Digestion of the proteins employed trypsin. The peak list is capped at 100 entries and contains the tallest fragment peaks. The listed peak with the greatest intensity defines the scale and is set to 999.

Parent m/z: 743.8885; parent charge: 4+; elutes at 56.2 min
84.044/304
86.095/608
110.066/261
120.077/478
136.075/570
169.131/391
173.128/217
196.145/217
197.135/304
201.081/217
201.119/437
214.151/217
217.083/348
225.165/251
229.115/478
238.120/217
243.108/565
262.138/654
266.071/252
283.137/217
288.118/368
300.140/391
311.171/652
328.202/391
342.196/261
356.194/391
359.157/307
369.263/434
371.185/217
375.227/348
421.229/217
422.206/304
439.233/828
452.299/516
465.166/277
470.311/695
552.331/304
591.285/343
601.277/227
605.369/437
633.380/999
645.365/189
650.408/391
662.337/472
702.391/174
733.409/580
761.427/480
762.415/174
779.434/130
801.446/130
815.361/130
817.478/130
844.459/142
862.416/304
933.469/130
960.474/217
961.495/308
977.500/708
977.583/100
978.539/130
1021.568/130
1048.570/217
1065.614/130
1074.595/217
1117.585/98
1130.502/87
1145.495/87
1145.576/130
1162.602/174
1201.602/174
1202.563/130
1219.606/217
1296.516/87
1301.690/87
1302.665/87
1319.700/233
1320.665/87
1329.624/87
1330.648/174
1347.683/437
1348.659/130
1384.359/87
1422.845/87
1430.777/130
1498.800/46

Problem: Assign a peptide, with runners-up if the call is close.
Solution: RLVTYQTDANGQPVNQILVEAATDIDK, 0.99

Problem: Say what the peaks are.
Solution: {"b(5)": 633.380, "internal QPVN": 439.233, "b(8)": 977.500, "b(4)": 470.311, "y(2)": 262.138, "internal PVN": 311.171, "L/I immonium": 86.095, "Y immonium": 136.075, "internal ANG": 243.108, "b(4)-H2O": 452.299, "b(6)": 761.427, "y(6)": 662.337, "b(12)": 1347.683, "b(3)": 369.263, "internal NQI": 356.194, "internal TDA": 288.118, "y(3)": 375.227, "y(5)": 591.285, "y(9)": 961.495, "internal AATD": 359.157, "E-H2O immonium": 84.044, "y(8)": 862.416, "internal GQP": 283.137, "b(8)-NH3": 960.474, "b(9)": 1048.570, "y(10)": 1074.595, "b(11)": 1219.606, "b(12)-NH3": 1330.648, "b(10)": 1162.602, "b(11)-H2O": 1201.602, "b(7)-H2O": 844.459, "b(10)-NH3": 1145.576, "b(11)-NH3": 1202.563, "y(24)++": 1302.665, "b(12)-H2O": 1329.624}